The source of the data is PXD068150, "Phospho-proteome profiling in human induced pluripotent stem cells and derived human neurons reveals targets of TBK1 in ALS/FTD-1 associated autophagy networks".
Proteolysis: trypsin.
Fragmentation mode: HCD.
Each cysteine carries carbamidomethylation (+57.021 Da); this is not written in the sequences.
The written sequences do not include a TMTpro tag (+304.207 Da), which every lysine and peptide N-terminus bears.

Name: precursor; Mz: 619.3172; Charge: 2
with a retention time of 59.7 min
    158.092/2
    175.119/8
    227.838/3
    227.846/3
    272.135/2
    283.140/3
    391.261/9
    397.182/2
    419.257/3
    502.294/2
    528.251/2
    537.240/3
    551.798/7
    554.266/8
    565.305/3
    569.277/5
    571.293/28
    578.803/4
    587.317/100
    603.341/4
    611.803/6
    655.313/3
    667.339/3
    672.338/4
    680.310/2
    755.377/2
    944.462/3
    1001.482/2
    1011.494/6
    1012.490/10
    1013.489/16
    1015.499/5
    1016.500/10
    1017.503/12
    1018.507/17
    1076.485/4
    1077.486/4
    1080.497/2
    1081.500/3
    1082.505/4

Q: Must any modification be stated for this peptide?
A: Yes, report oxidation on M2.

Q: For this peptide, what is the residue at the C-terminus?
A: That is arginine (R).

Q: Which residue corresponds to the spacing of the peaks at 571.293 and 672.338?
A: Gap 101.045: threonine (T), residue mass 101.048.

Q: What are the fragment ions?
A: 175.119 -> y(1); 571.293 -> y(5); 672.338 -> y(6); 419.257 -> b(1); 667.339 -> b(3); 158.092 -> y(1)-NH3; 272.135 -> y(2)-NH3; 554.266 -> y(5)-NH3; 655.313 -> y(6)-NH3; 755.377 -> y(7)-CH4SO; 502.294 -> b(2)-CH4SO; 603.341 -> b(3)-CH4SO; 391.261 -> a(1); 587.317 -> p-CH4SO²⁺; 283.140 -> PGQ internal; 397.182 -> PGQN internal

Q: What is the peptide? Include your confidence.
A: NM(ox)TPGQNR
Assignment confidence: 0.99

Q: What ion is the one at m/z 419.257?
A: Assignment for m/z 419.257: b(1), i.e. the first residue (N), charge 1+.